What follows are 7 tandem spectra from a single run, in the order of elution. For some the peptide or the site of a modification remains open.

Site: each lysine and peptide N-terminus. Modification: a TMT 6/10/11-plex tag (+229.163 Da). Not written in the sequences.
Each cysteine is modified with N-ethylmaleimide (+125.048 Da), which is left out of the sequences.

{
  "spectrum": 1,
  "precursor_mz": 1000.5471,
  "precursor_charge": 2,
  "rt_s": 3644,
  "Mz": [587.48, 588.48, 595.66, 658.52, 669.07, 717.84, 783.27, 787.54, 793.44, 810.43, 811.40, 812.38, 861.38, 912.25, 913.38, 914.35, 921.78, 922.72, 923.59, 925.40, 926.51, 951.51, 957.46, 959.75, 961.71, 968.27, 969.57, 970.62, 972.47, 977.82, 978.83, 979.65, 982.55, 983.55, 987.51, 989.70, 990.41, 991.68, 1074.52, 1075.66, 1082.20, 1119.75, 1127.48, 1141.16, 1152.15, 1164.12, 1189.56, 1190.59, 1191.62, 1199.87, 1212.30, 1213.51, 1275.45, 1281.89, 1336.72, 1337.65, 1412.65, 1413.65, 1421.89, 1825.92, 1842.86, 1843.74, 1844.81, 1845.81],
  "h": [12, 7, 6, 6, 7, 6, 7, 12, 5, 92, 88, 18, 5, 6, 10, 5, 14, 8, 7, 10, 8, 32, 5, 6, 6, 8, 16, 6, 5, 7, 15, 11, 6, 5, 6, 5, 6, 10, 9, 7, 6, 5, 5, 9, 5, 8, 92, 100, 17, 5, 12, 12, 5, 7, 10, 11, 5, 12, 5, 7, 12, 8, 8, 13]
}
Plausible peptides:
1. KAESAEDFPMLFR as its M+1 isotope (almost certain, 99%)
Explained intensity: 31% | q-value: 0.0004 | Neutral mass: 1999.080 Da (M+1 peak)
Annotated peaks:
810.43	y6
1189.56	b7
587.48	b1
787.54	b3
1212.30	y10
1336.72	b8
925.40	y7
1074.52	b6
1075.66	b6 isotope
658.52	b2
1412.65	y12
793.44	y6-NH3

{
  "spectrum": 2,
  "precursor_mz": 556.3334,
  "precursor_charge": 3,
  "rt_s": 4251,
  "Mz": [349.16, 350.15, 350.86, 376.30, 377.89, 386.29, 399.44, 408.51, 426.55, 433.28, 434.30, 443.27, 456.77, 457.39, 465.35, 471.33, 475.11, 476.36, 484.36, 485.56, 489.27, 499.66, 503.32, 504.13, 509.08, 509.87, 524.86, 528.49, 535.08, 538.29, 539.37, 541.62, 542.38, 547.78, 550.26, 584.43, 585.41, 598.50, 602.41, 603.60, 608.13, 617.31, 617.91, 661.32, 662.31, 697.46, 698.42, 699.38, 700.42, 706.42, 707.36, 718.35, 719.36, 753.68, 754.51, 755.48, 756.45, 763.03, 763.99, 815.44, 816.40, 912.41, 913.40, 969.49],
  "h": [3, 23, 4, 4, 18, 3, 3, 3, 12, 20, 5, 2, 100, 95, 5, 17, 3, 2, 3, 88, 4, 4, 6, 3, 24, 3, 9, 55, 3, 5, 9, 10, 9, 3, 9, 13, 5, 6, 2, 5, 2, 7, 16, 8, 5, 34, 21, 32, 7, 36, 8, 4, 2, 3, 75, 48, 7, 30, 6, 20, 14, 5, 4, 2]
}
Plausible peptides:
1. GALLLGPPGCGK as its M+1 isotope (almost certain, 99%)
Explained intensity: 48% | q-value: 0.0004 | Neutral mass: 1665.978 Da (M+1 peak)
Annotated peaks:
456.77	y6(2+)
485.56	y7(2+)
754.51	b6
697.46	b5
815.44	y5
433.28	y2
377.89	b6(2+)
471.33	b3
816.40	y5 isotope
584.43	b4
426.55	b7(2+)
541.62	y8(2+)
550.26	parent-H2O(3+)
661.32	y3
503.32	b9(2+)
598.50	y9(2+)
585.41	b4 isotope
434.30	y2 isotope
912.41	y6
376.30	y1
718.35	y4
969.49	y7

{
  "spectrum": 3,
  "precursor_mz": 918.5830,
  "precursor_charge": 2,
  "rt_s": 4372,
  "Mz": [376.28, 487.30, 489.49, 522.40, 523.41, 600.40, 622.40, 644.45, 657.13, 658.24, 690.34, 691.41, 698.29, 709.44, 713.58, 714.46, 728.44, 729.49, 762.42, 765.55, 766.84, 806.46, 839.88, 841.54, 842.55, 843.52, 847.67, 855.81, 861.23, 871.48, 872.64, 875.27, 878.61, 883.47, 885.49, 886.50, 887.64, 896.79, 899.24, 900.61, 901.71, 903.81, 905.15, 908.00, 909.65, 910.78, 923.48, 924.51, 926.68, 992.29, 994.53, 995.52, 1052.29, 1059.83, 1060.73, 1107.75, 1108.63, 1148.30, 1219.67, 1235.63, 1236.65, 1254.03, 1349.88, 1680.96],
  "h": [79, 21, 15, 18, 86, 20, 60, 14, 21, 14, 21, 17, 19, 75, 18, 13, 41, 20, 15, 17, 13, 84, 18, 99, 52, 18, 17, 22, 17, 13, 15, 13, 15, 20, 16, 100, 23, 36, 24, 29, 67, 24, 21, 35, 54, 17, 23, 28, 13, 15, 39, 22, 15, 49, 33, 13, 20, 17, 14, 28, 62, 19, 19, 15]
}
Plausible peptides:
1. SVAIGALAPLSHLK as its M+1 isotope (almost certain, 99%)
Explained intensity: 27% | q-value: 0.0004 | Neutral mass: 1835.151 Da (M+1 peak)
Annotated peaks:
841.54	b7
376.28	y1
842.55	b7 isotope
728.44	b6
994.53	y7
1235.63	y10
923.48	y6
995.52	y7 isotope
657.13	b5
487.30	b3
729.49	b6 isotope
600.40	b4
713.58	y4
489.49	y2
1107.75	y8

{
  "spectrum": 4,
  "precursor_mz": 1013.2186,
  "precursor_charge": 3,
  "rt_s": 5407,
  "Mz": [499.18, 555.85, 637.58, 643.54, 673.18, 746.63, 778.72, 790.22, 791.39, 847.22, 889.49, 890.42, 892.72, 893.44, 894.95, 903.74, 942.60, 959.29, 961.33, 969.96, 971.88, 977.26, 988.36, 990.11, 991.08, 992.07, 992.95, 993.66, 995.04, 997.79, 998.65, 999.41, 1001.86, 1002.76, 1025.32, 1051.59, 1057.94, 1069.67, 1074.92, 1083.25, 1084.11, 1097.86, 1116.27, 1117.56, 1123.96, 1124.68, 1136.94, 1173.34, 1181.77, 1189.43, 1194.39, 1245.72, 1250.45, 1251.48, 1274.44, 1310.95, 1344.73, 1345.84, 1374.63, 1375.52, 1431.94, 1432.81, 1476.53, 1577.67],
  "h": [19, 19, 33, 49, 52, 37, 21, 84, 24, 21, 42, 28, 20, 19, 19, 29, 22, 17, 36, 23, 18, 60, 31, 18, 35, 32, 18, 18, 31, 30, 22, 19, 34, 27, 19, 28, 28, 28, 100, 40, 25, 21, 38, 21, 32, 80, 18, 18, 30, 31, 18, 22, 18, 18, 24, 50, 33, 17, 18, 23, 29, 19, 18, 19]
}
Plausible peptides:
1. EKPLALYAFSNNN(+0.98)QVVNQMLER (about even, 55%)
2. EKPLALYAFSNNNQ(+0.98)VVNQMLER (less likely, 25%)
3. EKPLALYAFSN(+0.98)NNQVVNQMLER (less likely, 10%)
4. EKPLALYAFSNN(+0.98)NQVVNQMLER (less likely, 5%)
Neutral mass: 3036.634 Da
Annotated peaks under the best match:
1074.92	b15(2+)
790.22	y6
1124.68	b16(2+)
673.18	y11(2+)
1310.95	b19(2+)
889.49	y7
1116.27	y9
746.63	b9(2+)
961.33	b13(2+)
637.58	b7(2+)
1344.73	b8
988.36	y8
1181.77	b17(2+)
890.42	y7 isotope
791.39	y6 isotope
1245.72	b18(2+) or a7
847.22	y14(2+) or b11(2+)
555.85	b6(2+)
1025.32	b14(2+)
894.95	b12-H2O(2+)
499.18	b5(2+)
1345.84	b8 isotope

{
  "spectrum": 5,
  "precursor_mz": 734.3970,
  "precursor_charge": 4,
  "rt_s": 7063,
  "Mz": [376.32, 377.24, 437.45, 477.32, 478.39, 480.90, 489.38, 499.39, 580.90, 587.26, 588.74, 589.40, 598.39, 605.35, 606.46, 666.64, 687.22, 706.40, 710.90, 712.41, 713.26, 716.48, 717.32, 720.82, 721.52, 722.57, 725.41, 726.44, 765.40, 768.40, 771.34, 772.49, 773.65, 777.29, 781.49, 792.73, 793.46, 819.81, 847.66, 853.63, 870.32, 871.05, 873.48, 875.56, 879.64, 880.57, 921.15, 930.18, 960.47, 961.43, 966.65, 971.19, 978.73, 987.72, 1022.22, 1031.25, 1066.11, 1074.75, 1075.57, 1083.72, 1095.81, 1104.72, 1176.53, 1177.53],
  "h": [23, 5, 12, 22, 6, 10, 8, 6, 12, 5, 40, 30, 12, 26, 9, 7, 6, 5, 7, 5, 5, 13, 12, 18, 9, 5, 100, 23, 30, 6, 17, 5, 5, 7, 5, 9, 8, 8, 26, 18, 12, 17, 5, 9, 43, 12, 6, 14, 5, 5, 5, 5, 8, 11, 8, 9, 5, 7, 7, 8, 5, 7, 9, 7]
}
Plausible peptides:
1. VGLVQFSDTPVTEFSLDTYQTK as its M+1 isotope (almost certain, 99%)
Explained intensity: 38% | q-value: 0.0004 | Neutral mass: 2933.559 Da (M+1 peak)
Annotated peaks:
879.64	y13(2+)
588.74	b9(2+)
605.35	y3
376.32	y1
477.32	y2
930.18	y14(2+)
437.45	b6(2+)
598.39	b4
987.72	y15(2+)
480.90	b7(2+)
1176.53	b9
1031.25	y16(2+)
606.46	y3 isotope
875.56	b14(2+)
1083.72	b18(2+)
1177.53	b9 isotope
1104.72	y17(2+)
768.40	y4
478.39	y2 isotope
499.39	b3
587.26	y3-H2O
873.48	b6
377.24	y1 isotope
960.47	b7
781.49	y11(2+)

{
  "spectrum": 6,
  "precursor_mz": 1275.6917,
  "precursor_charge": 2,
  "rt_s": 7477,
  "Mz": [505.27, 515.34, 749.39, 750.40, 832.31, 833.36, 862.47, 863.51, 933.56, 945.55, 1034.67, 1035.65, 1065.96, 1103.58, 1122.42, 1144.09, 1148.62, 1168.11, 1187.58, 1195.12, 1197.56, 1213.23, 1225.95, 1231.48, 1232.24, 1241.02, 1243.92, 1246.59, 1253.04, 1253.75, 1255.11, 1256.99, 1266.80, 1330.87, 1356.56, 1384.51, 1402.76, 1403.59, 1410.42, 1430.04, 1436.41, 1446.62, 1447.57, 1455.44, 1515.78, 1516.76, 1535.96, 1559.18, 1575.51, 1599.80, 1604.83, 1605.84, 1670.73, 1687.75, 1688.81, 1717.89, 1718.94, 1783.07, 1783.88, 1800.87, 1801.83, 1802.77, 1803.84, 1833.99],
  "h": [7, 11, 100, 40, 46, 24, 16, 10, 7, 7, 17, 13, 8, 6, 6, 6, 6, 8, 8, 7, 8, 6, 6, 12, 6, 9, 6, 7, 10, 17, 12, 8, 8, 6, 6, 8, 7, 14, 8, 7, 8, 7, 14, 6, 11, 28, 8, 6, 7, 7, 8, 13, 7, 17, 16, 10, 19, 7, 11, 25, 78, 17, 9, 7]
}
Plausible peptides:
1. GLDTTDIGTCAITAIPFEK as its M+1 isotope (almost certain, 99%)
Explained intensity: 48% | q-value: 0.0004 | Neutral mass: 2549.369 Da (M+1 peak)
Annotated peaks:
749.39	y4
832.31	b6
750.40	y4 isotope
1800.87	b15
833.36	b6 isotope
1034.67	y7
1687.75	b14
862.47	y5
1688.81	b14 isotope
1035.65	y7 isotope
1515.78	b12
515.34	b3
1717.89	y13
863.51	y5 isotope
1384.51	b11-H2O
1604.83	y12
945.55	b7
505.27	y2
1670.73	b14-NH3
1446.62	y10
1402.76	b11
933.56	y6
1103.58	b9

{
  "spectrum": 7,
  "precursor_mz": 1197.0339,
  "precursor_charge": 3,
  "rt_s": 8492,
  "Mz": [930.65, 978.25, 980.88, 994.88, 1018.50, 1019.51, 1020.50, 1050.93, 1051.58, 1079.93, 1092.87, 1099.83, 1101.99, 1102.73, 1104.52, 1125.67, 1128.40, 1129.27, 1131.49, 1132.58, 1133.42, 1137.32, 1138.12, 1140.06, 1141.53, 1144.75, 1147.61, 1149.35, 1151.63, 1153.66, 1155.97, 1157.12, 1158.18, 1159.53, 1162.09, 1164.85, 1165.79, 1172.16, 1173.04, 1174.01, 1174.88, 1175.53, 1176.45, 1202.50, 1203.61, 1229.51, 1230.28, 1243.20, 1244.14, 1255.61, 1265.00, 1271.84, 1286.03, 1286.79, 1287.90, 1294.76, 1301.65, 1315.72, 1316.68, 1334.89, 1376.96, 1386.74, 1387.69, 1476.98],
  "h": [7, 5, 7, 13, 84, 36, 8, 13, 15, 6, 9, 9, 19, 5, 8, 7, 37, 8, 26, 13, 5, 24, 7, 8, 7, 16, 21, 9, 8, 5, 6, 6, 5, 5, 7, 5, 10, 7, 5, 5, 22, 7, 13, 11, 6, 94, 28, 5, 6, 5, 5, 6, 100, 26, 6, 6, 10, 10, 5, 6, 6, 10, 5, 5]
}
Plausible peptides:
1. FKVGSNDLTLVNLQLTALALPGAENSSK as its M+1 isotope (more likely than not, 80%)
2. anything else (less likely, 20%)
Neutral mass: 3588.080 Da (M+1 peak)
Annotated peaks:
1286.03	b20(2+)
1229.51	b19(2+)
1018.50	y8
1128.40	b17-H2O(2+)
1019.51	y8 isotope
1131.49	y9
1137.32	b17(2+)
1101.99	b16(2+)
1051.58	b15(2+)
994.88	b14(2+)
1132.58	y9 isotope
1202.50	y10
1301.65	b8-H2O
1315.72	y11
1386.74	y12
1203.61	y10 isotope
1316.68	y11 isotope
1387.69	y12 isotope

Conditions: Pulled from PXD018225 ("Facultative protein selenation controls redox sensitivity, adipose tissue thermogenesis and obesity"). The material is from Mus musculus. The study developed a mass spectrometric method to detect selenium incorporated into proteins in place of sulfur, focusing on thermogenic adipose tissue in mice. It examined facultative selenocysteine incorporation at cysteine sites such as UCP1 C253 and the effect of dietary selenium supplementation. The digesting enzyme was trypsin. MS instrument: LTQ Orbitrap Velos | fragmentation: CID. The fragment scans are low resolution (about ±0.5 m/z).